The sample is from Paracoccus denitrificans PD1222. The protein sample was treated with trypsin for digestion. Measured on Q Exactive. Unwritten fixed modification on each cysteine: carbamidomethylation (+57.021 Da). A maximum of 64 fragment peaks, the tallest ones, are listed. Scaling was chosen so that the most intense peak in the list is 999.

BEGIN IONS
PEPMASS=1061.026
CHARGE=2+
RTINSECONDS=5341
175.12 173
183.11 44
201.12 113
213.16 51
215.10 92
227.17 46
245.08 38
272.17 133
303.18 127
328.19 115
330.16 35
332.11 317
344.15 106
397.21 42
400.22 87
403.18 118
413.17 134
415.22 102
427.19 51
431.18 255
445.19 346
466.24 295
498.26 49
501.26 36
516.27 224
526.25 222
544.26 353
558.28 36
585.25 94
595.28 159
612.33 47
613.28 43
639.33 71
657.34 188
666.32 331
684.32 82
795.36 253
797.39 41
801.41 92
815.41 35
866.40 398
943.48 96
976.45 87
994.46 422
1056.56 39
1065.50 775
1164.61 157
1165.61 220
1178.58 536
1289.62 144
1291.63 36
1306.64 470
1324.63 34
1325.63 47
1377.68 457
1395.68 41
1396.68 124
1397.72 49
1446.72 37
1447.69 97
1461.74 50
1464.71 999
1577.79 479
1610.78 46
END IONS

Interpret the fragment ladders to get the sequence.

Precursor: m/z 1061.026; charge: 2+; neutral mass: 2120.037 Da.

Series: y; read from: C-terminus; start: water plus a proton (19.018):
y1 175.12: +156.10 = R
y2 303.18: +128.06 = Q
y3 466.24: +163.06 = Y
y4 595.28: +129.04 = E
y5 666.32: +71.04 = A
y6 795.36: +129.04 = E
y7 866.40: +71.04 = A
y8 994.46: +128.06 = Q
y9 1065.50: +71.04 = A
y10 1178.58: +113.08 = L/I
y11 1306.64: +128.06 = Q
y12 1377.68: +71.04 = A
y13 1464.71: +87.03 = S
y14 1577.79: +113.08 = L/I
Going from the last y ion to the whole peptide (MH+): 543.25 = a gap of unknown composition

b series, N-terminal end first, starting from the mass of a proton (1.007):
b2 201.12: +200.11 = a gap (could be L/I + S, or T + V, in either order)
b3 330.16: +129.04 = E
b4 445.19: +115.03 = D
b5 544.26: +99.07 = V
b6 657.34: +113.08 = L/I
b8 815.41: +158.07 = a gap (could be A + S, or G + T, in either order)
b9 943.48: +128.07 = Q
b10 1056.56: +113.08 = L/I

Combined: [gap 200.11]EDVLSAQLAQAEAEYQR. These steps give only the mass of each gap. I and L are not distinguished.

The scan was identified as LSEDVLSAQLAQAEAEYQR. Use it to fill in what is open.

The gap of 200.11 is LS, calculated 200.116.
Its calculated mass is 2120.039 Da, and the precursor gives 2120.037.

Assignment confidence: 0.99
Annotated peaks: 1464.71 is y(13) | 1065.50 is y(9) | 1178.58 is y(10) | 1577.79 is y(14) | 1306.64 is y(11) | 1377.68 is y(12) | 994.46 is y(8) | 866.40 is y(7) | 544.26 is b(5) | 445.19 is b(4) | 666.32 is y(5) | 332.11 is internal SED | 466.24 is y(3) | 431.18 is internal SEDV | 795.36 is y(6) | 516.27 is a(5) | 526.25 is b(5)-H2O | 657.34 is b(6) | 175.12 is y(1) | 595.28 is y(4) | 1289.62 is y(11)-NH3 | 303.18 is y(2) | 328.19 is internal DVL | 201.12 is b(2) | 344.15 is internal EDV | 415.22 is internal DVLS | 1447.69 is y(13)-NH3 | 943.48 is b(9) | 215.10 is internal DV | 400.22 is internal LSAQ | 976.45 is y(8)-H2O | 639.33 is b(6)-H2O | 427.19 is b(4)-H2O | 213.16 is internal VL | 183.11 is b(2)-H2O | 1056.56 is b(10) | 245.08 is internal ED | 330.16 is b(3) | 815.41 is b(8)